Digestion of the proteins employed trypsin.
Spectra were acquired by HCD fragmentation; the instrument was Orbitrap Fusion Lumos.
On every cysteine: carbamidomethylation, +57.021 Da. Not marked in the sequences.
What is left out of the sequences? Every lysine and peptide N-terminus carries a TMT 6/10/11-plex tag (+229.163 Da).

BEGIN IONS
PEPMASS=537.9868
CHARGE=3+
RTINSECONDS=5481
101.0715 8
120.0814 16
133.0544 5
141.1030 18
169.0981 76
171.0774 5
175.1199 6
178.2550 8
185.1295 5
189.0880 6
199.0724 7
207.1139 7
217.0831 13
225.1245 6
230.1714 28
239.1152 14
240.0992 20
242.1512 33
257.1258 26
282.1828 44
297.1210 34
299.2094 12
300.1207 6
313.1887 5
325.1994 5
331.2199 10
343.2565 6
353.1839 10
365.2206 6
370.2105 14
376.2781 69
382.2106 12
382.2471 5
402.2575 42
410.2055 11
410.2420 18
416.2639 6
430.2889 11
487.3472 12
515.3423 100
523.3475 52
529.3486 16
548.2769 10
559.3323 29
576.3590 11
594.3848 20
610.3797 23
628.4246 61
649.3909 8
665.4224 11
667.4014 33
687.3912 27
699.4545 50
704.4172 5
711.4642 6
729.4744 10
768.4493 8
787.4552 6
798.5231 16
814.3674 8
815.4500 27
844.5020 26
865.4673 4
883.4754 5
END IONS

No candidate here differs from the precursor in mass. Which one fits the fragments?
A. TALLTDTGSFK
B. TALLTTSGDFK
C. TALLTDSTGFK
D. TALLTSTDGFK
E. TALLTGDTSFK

A: TALLTDTGSFK. How many b and y ions match? 12 for A, 8 for B, 10 for C, 8 for D and 9 for E.

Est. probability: 99%
Assignments: 120.0814 (immonium F); 185.1295 (internal AL); 189.0880 (internal TD-CO); 199.0724 (internal TD-H2O); 217.0831 (internal TD); 230.1714 (cleaved tag); 325.1994 (y4-H2O²⁺); 331.2199 (b1); 376.2781 (y1); 402.2575 (b2); 487.3472 (a3); 515.3423 (b3); 523.3475 (y2); 610.3797 (y3); 628.4246 (b4); 649.3909 (y4-H2O); 667.4014 (y4); 711.4642 (b5-H2O); 729.4744 (b5); 768.4493 (y5); 844.5020 (b6); 865.4673 (y6-H2O); 883.4754 (y6)